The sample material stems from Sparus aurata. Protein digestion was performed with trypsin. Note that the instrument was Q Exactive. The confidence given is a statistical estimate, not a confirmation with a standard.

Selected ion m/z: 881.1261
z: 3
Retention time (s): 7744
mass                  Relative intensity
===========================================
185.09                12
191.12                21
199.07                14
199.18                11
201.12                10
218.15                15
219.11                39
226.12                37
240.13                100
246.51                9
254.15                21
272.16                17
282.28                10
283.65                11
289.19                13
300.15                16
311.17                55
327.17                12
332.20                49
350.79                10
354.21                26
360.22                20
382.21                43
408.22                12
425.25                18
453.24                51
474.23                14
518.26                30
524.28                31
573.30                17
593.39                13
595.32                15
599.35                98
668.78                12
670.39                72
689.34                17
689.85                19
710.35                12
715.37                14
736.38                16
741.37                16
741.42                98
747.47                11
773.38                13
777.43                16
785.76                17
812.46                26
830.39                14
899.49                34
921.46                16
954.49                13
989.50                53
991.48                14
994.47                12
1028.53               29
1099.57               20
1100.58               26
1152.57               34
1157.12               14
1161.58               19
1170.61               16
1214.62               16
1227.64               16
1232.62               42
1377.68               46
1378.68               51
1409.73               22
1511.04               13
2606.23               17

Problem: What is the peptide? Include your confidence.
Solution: AFLADPSAFAVAAPAAAAESAAAPAAAAAK
Match probability: 0.99

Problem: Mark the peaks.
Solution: 218.15 y2 | 289.19 y3 | 360.22 y4 | 599.35 y7 | 670.39 y8 | 741.42 y9 | 812.46 y10 | 899.49 y11 | 1028.53 y12 | 1099.57 y13 | 1170.61 y14 | 1409.73 y17 | 219.11 b2 | 332.20 b3 | 518.26 b5 | 773.38 b8 | 991.48 b10 | 1161.58 b12 | 1232.62 b13 | 201.12 y2-NH3 | 272.16 y3-NH3 | 1214.62 b13-H2O | 191.12 a2 | 185.09 internal PS | 240.13 internal AAP | 300.15 internal LAD | 311.17 internal AAPA | 382.21 internal PAAAA | 453.24 internal PAAAAA | 474.23 internal PSAFA | 573.30 internal PSAFAV | 1100.58 y13 iso1

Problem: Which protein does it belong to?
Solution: 60S acidic ribosomal protein P0 (RPLP0, A0A671TJZ8), residues 267 to 296.

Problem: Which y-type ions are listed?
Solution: y2, y3, y4, y7, y8, y9, y10, y11, y12, y13, y14 and y17.

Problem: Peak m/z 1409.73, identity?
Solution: m/z 1409.73 = y17; the last 17 residues (PAAAAESAAAPAAAAAK), charge 1+.

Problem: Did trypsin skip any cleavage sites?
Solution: It has none.